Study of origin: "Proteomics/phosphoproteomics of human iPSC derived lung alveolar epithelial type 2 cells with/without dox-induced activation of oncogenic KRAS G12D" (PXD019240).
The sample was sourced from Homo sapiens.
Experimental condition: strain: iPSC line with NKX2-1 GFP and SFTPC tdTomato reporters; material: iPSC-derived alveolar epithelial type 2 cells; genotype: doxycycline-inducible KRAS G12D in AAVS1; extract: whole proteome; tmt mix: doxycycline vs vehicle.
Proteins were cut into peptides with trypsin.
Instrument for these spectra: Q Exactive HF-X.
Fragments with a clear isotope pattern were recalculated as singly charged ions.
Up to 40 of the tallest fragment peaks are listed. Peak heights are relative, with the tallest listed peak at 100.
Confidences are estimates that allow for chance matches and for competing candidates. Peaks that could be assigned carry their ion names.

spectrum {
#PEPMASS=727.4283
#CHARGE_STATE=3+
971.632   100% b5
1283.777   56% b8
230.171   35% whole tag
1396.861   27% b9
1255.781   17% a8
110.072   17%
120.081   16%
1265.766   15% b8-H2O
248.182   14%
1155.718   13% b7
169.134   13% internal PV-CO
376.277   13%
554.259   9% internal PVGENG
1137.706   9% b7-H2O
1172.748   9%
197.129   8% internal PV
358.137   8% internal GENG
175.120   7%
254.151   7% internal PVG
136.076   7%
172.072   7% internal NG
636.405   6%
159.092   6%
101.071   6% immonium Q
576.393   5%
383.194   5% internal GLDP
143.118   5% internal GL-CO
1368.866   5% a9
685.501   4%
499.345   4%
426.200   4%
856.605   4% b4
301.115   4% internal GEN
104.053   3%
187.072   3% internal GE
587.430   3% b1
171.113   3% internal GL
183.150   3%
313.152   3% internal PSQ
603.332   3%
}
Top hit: [TMT6plex]-K[TMT6plex]VGLDPSQLPVGENGIV
Conf.: 90%
Could also be: none in contention
Molecular formula: C92[13C]8H168N22[15N]2O29
Precursor mass error: +0.6 ppm
Matched intensity: 75%
Bonds covered: 6 of 16
Species: Homo sapiens
Order not shown by the fragments: V2-L4, P6-S7, P10-V17